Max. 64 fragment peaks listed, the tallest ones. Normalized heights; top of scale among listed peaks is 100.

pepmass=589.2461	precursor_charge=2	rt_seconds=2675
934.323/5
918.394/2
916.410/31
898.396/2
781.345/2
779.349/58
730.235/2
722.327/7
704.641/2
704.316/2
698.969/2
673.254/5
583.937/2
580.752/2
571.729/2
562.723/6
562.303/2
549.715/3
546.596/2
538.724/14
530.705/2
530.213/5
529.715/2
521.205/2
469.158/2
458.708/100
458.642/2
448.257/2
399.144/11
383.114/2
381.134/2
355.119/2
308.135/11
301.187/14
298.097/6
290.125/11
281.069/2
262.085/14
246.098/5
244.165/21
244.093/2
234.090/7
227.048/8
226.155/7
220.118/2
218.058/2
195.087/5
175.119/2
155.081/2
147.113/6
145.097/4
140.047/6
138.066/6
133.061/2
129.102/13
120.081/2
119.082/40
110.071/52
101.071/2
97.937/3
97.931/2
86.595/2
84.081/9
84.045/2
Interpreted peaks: 84.081 -> Imm-K-NH3, 110.071 -> Imm-H, 120.081 -> Imm-F, 129.102 -> y1-H2O, 147.113 -> y1, 155.081 -> internal-GP, 195.087 -> internal-HG, 218.058 -> internal-GC[Carbamidomethyl], 226.155 -> y2-H2O, 234.090 -> a2, 244.165 -> y2, 262.085 -> b2, 298.097 -> internal-C[Carbamidomethyl]H, 301.187 -> y3, 355.119 -> internal-C[Carbamidomethyl]HG, 381.134 -> b3-H2O, 399.144 -> b3, 448.257 -> y4, 458.708 -> y8²⁺, 469.158 -> internal-HGC[Carbamidomethyl]N, 530.213 -> y9-NH3²⁺, 538.724 -> y9²⁺, 562.303 -> y5, 722.327 -> y6, 730.235 -> b6, 779.349 -> y7, 916.410 -> y8, 934.323 -> b8
Candidate sequences:
  TC[Carbamidomethyl]HGC[Carbamidomethyl]NFGPK, 0.99
Modifications: carbamidomethylation on C2 and carbamidomethylation on C5
Elemental formula: C48H72N16O15S2
Calculated monoisotopic mass: 1176.4804 Da
Mass error: -2.4 ppm
Neutral mass: 1176.478 Da
Residues whose order the peaks leave open: none

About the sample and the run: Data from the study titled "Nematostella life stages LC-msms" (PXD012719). The sample originates from Nematostella vectensis. The peptides come from proteins digested with trypsin. The peptide ions were fragmented by HCD; the mass spectrometer was Q Exactive.